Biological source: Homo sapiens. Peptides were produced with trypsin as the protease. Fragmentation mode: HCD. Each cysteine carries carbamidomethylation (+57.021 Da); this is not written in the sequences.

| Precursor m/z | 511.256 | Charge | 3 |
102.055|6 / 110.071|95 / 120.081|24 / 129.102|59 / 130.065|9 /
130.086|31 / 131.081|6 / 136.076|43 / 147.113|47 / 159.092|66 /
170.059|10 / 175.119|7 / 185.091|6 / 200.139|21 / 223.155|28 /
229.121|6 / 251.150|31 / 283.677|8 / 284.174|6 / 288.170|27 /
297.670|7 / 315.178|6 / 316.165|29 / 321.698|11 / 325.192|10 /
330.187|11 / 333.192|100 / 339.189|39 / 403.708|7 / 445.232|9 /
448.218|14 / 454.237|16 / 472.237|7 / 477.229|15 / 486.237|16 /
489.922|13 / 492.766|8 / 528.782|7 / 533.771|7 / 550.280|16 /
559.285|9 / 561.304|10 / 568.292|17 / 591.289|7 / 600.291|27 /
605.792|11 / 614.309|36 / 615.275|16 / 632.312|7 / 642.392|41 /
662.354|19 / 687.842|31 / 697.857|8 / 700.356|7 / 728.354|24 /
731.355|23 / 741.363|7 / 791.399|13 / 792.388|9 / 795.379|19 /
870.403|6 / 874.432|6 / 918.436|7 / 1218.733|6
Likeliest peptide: HLKNTM(+15.99)ETIDWK (99%)
Mods: oxidation on M6
Molecular formula: C67H106N18O21S
Calculated mass: 1530.7501 Da
Explained intensity: 54%
Bonds covered: 9 of 11
From protein: HLA class II histocompatibility antigen gamma chain (CD74, P04233)
Position in protein: 168-179
Organism: Homo sapiens
Precursor neutral mass: 1530.746 Da
Order not fixed by the main ion series: K3-T5
Interpreted peaks:
imm E: 102.055
imm H: 110.071
y1-H2O: 129.102
y1-NH3: 130.086
y1: 147.113
imm W: 159.092
a2: 223.155
b2: 251.150
b5^2: 297.670
y2-NH3: 316.165
y2: 333.192
y3: 448.218
b8-H2O^2: 477.229
b8^2: 486.237
precursor-CH4SO^3: 489.922
b9-H2O^2: 533.771
y4: 561.304
b10-H2O^2: 591.289
b10^2: 600.291
y10-H2O^2: 632.312
y5: 662.354
y11^2: 697.857
b6: 741.363
y6: 791.399
b7: 870.403
y7-CH4SO: 874.432